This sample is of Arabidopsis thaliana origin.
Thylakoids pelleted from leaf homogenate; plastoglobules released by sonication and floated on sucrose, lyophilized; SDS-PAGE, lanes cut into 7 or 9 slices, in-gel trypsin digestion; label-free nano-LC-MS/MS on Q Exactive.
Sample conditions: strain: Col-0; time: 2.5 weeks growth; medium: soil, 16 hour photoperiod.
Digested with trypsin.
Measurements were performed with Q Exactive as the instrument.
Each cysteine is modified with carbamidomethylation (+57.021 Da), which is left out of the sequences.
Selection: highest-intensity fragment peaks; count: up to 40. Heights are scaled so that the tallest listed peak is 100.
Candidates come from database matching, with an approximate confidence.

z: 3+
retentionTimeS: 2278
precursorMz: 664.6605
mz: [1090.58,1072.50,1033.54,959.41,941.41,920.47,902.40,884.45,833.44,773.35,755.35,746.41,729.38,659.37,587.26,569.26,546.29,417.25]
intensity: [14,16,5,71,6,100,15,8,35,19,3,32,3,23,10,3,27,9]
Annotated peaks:
m/z 920.47: y8
m/z 959.41: b8
m/z 833.44: y7
m/z 746.41: y6
m/z 546.29: y4
m/z 659.37: y5
m/z 773.35: b6
m/z 1072.50: b9
m/z 1090.58: y10
m/z 587.26: b5
m/z 417.25: y3
m/z 941.41: b8-H2O
m/z 569.26: b5-H2O
m/z 755.35: b6-H2O
m/z 729.38: y6-NH3
Best match: KVDEDWEGISSSLEEIR
Certainty: 0.99
Mods: none; Chemical formula: C85H134N22O33; Monoisotopic mass: 1990.9484 Da; Precursor mass error: +5.7 ppm; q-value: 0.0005; Stretches of unproven order: K1-D5, E15-R17